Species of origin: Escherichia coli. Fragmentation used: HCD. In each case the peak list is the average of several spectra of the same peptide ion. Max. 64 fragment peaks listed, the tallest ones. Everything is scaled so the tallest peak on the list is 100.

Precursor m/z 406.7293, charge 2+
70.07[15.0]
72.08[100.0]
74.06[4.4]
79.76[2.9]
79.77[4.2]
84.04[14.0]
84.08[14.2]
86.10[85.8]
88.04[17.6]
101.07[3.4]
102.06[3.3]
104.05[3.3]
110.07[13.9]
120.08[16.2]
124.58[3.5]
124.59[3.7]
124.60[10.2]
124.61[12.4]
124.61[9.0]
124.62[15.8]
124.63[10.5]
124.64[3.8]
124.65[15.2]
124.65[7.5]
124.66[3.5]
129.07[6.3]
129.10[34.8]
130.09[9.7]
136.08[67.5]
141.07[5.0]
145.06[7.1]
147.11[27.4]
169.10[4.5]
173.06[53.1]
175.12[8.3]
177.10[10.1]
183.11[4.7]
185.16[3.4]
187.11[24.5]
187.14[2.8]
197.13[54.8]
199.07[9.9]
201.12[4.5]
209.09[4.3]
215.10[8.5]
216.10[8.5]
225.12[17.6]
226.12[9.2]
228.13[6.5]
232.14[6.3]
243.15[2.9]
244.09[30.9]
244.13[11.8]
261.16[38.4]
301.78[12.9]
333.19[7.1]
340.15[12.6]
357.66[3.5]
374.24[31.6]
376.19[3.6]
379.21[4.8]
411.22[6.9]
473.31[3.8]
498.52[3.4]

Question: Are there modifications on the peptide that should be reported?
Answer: Yes, it bears cyclisation to pyroglutamate on E1.

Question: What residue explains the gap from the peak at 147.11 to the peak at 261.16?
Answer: The match is asparagine (N): gap 114.05, residue mass 114.04.

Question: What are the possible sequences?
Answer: E(-18.01)LDVLNK
Confidence in the match: 99%

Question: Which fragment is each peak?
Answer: 72.08 = Imm-V, 84.04 = a1, 84.08 = Imm-K-17, 86.10 = Imm-L/I, 88.04 = Imm-D, 129.10 = y1-18, 130.09 = y1-17, 147.11 = y1, 187.11 = int DV-28, 197.13 = a2, 215.10 = int DV, 225.12 = b2, 228.13 = int LN, 243.15 = y2-18, 244.13 = y2-17, 261.16 = y2, 340.15 = b3, 374.24 = y3, 473.31 = y4

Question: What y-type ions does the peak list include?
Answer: y1, y2, y3 and y4.

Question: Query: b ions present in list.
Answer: b2 and b3.

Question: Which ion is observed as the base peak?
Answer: The ion Imm-V accounts for m/z 72.08: the immonium ion of valine.